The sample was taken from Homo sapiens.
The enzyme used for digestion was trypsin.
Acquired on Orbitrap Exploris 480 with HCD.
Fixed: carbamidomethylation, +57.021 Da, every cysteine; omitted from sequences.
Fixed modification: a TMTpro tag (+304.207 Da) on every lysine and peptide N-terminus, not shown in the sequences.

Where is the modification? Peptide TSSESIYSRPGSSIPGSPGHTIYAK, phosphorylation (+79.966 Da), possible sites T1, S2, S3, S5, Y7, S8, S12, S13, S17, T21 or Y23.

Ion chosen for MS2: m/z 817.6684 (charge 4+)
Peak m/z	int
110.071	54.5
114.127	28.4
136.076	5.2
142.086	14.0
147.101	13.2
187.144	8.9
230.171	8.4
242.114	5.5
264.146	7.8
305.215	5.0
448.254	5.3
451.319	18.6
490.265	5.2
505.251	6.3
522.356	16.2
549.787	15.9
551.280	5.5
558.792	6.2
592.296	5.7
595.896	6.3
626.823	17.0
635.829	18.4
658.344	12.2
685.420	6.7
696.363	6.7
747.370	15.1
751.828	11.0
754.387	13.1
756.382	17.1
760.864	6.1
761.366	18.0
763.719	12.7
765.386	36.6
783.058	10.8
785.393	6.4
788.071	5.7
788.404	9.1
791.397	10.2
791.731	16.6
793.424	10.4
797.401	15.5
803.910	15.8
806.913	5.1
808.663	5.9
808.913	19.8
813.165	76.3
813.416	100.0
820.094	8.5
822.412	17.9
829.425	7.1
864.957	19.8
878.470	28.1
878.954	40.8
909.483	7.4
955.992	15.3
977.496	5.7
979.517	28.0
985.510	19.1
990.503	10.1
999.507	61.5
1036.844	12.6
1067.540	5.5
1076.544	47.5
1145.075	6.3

The location is Y23: TSSESIYSRPGSSIPGSPGHTIY(+79.97)AK. y3 at 765.386, b21^3 at 797.401 and y4 at 878.470 can be explained by Y23 but not by T21. Ion(s) y3 at 765.386, b17^2 at 999.507 and b19^2 at 1076.544: match for Y23, no match for S17. For b14^2 at 878.954, b17^2 at 999.507 and b19^2 at 1076.544, Y23 gives a match and placement on S13 gives none.

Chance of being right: 99%
Peak assignments: 110.071 (Imm-H), 136.076 (Imm-Y), 242.114 (int. PGS), 305.215 (intact tag), 451.319 (y1), 490.265 (y5^2), 522.356 (y2), 549.787 (y6-18^2), 558.792 (y6^2), 626.823 (y8-18^2), 635.829 (y8^2), 658.344 (b9^2), 747.370 (y11-18^2), 756.382 (y11^2), 763.719 (b20^3), 765.386 (y3), 797.401 (b21^3), 813.165 (parent-18^4), 813.416 (parent-17^4), 822.412 (b13^2), 878.470 (y4), 878.954 (b14^2), 909.483 (b6), 955.992 (b16^2), 979.517 (y5), 990.503 (b17-18^2), 999.507 (b17^2), 1067.540 (b19-18^2), 1076.544 (b19^2), 1145.075 (b20^2)